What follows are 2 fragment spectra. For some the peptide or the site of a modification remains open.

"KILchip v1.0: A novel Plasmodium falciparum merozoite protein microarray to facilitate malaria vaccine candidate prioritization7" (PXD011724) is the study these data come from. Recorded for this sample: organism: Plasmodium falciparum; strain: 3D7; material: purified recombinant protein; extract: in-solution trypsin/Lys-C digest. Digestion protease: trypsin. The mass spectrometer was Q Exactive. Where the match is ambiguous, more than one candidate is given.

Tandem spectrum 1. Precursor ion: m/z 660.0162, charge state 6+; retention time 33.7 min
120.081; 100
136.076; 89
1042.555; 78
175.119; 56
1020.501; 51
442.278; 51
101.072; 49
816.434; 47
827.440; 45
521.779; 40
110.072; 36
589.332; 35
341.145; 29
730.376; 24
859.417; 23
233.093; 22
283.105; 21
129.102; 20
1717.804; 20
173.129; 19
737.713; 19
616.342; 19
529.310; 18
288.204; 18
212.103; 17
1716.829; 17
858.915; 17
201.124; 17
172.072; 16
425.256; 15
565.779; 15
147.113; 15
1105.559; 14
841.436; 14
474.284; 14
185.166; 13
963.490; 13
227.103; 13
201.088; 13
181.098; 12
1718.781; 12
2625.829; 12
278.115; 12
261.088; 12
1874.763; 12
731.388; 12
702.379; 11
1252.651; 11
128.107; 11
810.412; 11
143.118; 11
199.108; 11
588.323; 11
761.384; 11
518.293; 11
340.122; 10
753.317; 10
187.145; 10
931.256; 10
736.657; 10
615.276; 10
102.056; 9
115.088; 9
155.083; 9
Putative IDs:
  VTLN(+0.98)TVGHHHRPPPHQASVSGIQAELLTFPNSSPGLR at M+2 | 75%
  VTLNTVGHHHRPPPHQASVSGIQAELLTFPNSSPGLR at M+3 | 10%
Observed mass: 3954.054 Da (M+2 peak)
Interpreted peaks (first sequence): imm. F = 120.081, y1 = 175.119, y4 = 442.278, imm. Q = 101.072, y8 = 827.440, imm. H = 110.072, a2 = 173.129, b21^3 = 737.713, y6 = 616.342, y5 = 529.310, y2 = 288.204, b2 = 201.124, y4-NH3 = 425.256, b15^2 = 841.436, y8-NH3 = 810.412, imm. E = 102.056

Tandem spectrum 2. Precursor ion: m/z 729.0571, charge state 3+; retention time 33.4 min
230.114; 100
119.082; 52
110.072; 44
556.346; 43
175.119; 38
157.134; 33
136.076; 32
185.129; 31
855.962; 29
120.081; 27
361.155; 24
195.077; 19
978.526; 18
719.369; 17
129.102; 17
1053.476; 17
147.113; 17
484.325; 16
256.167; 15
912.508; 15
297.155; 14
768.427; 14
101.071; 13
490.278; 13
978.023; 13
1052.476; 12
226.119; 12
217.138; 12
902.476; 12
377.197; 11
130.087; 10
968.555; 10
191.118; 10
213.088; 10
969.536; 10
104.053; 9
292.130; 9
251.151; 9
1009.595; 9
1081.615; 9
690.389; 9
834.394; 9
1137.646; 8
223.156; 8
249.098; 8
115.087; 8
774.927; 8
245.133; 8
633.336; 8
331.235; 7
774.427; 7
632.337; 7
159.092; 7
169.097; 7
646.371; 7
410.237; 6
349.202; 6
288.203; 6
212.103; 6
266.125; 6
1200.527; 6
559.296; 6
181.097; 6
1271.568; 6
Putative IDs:
  TQMIYQQHQSWLRPVLR at M+1 | 99%
Observed mass: 2184.149 Da (M+1 peak)
Interpreted peaks: b2 = 230.114, imm. H = 110.072, y1 = 175.119, imm. Y = 136.076, y13^2 = 855.962, b3 = 361.155, y15^2 M+1 = 978.526, y4 = 484.325, y14^2 = 912.508, imm. Q = 101.071, y15^2 = 978.023, b2-NH3 = 213.088, imm. M = 104.053, y8-NH3 = 1009.595, y9-NH3 = 1137.646, y12^2 M+1 = 774.927, y12^2 = 774.427, imm. W = 159.092, y10^2 = 646.371, y2 = 288.203, b2-H2O = 212.103